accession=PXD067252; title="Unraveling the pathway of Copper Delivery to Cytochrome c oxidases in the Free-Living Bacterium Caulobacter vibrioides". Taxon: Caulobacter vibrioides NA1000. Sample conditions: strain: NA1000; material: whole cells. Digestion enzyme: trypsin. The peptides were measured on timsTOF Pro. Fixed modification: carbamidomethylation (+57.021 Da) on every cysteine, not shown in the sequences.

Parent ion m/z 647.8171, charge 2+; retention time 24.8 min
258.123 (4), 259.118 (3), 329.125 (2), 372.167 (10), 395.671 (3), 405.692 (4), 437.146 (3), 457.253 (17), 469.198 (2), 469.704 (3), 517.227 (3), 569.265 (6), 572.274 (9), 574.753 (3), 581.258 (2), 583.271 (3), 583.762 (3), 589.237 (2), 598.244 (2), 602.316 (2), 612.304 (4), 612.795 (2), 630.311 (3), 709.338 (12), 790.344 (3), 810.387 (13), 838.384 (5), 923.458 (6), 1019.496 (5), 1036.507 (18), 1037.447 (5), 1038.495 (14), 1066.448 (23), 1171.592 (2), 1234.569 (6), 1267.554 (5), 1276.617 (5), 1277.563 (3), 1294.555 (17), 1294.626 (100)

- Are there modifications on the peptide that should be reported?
  None to report.

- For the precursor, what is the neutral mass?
  Neutral mass = 2 × (m/z − 1.00728) = 1293.620 Da.

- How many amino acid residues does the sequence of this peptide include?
  11 residues.

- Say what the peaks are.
  457.253 = y4+; 572.274 = y5+ +D; 709.338 = y6+ +H; 810.387 = y7+ +T; 405.692 = y7++; 923.458 = y8+ +L; 612.304 = y10++ +WN; 258.123 = b2+ +AW; 372.167 = b3+ +N; 838.384 = b7+; 1019.496 = y9-H2O+; 569.265 = b5-NH3+; 1294.626 = prec+

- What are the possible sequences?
  AWNLTHDGPQR - 0.99

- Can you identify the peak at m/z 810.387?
  Peak at m/z 810.387, assigned y7+: the last 7 residues (THDGPQR), charge 1+.

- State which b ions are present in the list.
  b2, b3 and b7.

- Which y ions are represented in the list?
  y4, y5, y6, y7, y8 and y10.